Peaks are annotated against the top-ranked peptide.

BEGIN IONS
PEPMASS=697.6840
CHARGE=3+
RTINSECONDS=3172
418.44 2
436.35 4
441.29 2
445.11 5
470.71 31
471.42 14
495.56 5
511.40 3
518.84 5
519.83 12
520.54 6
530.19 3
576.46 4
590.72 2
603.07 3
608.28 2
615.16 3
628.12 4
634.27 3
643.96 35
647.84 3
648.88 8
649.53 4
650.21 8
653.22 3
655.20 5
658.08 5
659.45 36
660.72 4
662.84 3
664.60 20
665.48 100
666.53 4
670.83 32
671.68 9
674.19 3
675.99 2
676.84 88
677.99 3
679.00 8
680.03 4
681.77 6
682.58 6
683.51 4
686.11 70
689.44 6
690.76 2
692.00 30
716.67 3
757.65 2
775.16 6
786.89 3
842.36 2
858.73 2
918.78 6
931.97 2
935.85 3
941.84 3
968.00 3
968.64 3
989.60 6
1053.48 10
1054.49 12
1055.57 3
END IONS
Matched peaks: 470.71 = b7-H3PO4(2+) | 576.46 = b10-H3PO4(2+) | 665.48 = precursor-H3PO4(3+) | 670.83 = b12-H3PO4(2+) | 692.00 = precursor-H2O(3+) | 842.36 = y5 | 1053.48 = y8
Best candidate: [TMT6plex]-TSTPVRS[Phospho]PGGSTMM[Oxidation]K[TMT6plex]
Assignment confidence: strong
Alternatives: [TMT6plex]-TST[Phospho]PVRSPGGSTMM[Oxidation]K[TMT6plex] (very weak)
Error: -0.3 ppm
Matched intensity: 30%
Cleavages seen: 2 of 14
Species: Mus musculus
Precursor neutral mass: 2090.030 Da
Residues the ladder does not order: T1-S7, P8-G10, S11-K15

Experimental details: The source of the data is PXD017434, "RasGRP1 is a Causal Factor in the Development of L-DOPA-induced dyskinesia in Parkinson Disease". Sample: Mus musculus. Experimental condition: material: striatum; treatment: L-DOPA; extract: phosphopeptide enrichment (Fe-NTA). The proteins had been digested by trypsin. Mass spectrometer: Orbitrap Fusion. Fragmentation method: CID. Fragment tolerance: 0.5 m/z.